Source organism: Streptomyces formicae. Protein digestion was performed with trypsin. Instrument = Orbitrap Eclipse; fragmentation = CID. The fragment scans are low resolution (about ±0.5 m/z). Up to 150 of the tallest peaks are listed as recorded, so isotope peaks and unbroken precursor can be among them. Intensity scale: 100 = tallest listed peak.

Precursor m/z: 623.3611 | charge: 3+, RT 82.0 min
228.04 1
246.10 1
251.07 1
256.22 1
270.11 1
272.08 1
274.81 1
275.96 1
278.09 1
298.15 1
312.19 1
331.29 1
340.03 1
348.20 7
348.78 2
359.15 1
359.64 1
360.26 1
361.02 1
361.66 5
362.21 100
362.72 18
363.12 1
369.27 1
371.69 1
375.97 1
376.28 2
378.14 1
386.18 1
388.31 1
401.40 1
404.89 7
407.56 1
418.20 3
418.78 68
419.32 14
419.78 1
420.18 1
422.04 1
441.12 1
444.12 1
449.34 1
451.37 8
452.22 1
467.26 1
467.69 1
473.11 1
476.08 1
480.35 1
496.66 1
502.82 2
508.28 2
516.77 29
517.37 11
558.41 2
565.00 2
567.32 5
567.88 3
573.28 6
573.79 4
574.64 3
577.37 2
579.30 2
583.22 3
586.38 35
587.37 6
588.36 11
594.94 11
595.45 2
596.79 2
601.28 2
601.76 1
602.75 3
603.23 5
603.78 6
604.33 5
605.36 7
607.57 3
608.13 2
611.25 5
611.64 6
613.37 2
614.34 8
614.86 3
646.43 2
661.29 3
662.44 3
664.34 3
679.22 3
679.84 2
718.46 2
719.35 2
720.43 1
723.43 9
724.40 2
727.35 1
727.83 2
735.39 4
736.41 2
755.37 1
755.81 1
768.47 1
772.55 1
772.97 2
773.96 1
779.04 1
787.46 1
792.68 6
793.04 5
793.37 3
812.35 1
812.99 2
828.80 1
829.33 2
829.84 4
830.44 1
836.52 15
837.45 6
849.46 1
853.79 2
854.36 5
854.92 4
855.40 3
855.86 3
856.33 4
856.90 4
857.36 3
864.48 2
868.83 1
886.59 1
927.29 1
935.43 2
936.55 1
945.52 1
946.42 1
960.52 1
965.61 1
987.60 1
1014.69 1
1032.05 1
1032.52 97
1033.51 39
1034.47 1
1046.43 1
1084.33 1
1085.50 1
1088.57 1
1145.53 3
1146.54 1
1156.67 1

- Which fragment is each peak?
  348.20 -> a(1), 362.21 -> b(4)(2+), 418.78 -> b(5)(2+), 502.82 -> b(7)(2+), 516.77 -> y(10)(2+), 567.32 -> b(8)(2+), 573.28 -> y(11)(2+), 577.37 -> y(5), 586.38 -> b(3), 587.37 -> b(3)+i, 664.34 -> y(6), 723.43 -> b(4), 724.40 -> b(4)+i, 735.39 -> y(7), 736.41 -> y(7)+i, 836.52 -> b(5), 837.45 -> b(5)+i, 864.48 -> y(8), 1032.52 -> y(10), 1033.51 -> y(10)+i, 1145.53 -> y(11), 1146.54 -> y(11)+i

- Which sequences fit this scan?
  (+304.21)-APLHIPAEASAFLAR
Match confidence: 99%
Not ruled out: none